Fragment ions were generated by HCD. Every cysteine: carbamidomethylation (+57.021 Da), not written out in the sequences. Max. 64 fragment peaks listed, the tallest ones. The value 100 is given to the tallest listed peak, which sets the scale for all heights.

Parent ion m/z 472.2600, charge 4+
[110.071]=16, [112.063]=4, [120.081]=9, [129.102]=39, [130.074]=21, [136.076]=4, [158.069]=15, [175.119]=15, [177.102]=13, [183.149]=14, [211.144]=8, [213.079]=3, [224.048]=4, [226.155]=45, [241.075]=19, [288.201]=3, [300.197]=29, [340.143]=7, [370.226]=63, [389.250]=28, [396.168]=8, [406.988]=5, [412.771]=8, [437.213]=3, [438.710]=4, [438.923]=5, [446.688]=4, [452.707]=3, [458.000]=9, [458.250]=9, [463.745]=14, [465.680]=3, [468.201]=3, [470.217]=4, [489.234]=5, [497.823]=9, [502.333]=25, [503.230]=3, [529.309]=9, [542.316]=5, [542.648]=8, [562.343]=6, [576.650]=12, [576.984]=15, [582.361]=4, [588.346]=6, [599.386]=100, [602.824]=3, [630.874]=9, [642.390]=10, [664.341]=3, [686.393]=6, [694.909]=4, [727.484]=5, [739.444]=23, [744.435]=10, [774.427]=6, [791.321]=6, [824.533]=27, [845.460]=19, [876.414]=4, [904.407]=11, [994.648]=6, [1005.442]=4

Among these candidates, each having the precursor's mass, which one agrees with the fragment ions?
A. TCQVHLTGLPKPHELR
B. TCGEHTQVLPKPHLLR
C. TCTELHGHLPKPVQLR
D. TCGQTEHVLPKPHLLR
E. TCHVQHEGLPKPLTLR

Candidate E. b and y ions that find a matching peak: 4 for A, 3 for B, 3 for C, 3 for D and 17 for E.

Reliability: 0.99
Fragment matches:
- 175.12: y1
- 288.20: y2
- 389.25: y3
- 502.33: y4
- 599.39: y5
- 300.20: y5++
- 727.48: y6
- 824.53: y7
- 412.77: y7++
- 994.65: y9
- 497.82: y9++
- 562.34: y10++
- 630.87: y11++
- 694.91: y12++
- 744.44: y13++
- 542.32: y14+++
- 406.99: y14++++
- 446.69: b7++
- 582.36: y5-NH3
- 686.39: y12-NH3++
- 437.21: int(HEGL)
- 110.07: immonium H
- 542.65: y14+++ 13C